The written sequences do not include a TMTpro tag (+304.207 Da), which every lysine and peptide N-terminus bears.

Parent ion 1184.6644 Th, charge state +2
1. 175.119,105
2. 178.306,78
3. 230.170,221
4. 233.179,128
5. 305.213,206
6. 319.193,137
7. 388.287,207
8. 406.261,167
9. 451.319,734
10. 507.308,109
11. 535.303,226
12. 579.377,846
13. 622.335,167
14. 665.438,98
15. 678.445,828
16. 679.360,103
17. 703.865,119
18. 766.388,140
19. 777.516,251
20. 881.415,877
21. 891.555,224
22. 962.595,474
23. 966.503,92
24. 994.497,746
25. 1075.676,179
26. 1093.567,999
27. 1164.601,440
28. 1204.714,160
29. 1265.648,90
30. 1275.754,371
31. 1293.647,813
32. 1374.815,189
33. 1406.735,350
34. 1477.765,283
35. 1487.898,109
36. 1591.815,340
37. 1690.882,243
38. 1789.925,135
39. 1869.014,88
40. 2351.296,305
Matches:
- TESGSDLVAEIANVVQK, 99%
Modifications: only the fixed ones | Formula: C90[13C]14H176N22[15N]4O35 | Calculated monoisotopic mass: 2367.3143 Da | Intensity explained: 87% | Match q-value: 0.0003 | Protein: Peptidyl-glycine alpha-amidating monooxygenase (Pam, P97467) | Residues: 420-436 | Species: Mus musculus | Precursor neutral mass: 2367.314 Da | Residues whose order the peaks leave open: none
Peak assignments:
mz,ion
305.213,tag ion
406.261,b1+
451.319,y1+
507.308,a2+
535.303,b2+
579.377,y2+
622.335,b3+
678.445,y3+
679.360,b4+
766.388,b5+
777.516,y4+
881.415,b6+
891.555,y5+
962.595,y6+
966.503,a7+
994.497,b7+
1075.676,y7+
1093.567,b8+
1164.601,b9+
1204.714,y8+
1265.648,a10+
1275.754,y9+
1293.647,b10+
1374.815,y10+
1406.735,b11+
1477.765,b12+
1487.898,y11+
1591.815,b13+
1690.882,b14+

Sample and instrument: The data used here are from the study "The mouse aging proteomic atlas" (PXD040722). The sample was sourced from Mus musculus. Sample conditions: strain: C57BL/6J; genotype: wild type; mixed in run: ages 6, 15, 24 and 30 months. Protease: trypsin. MS/MS acquired on Orbitrap Fusion Lumos.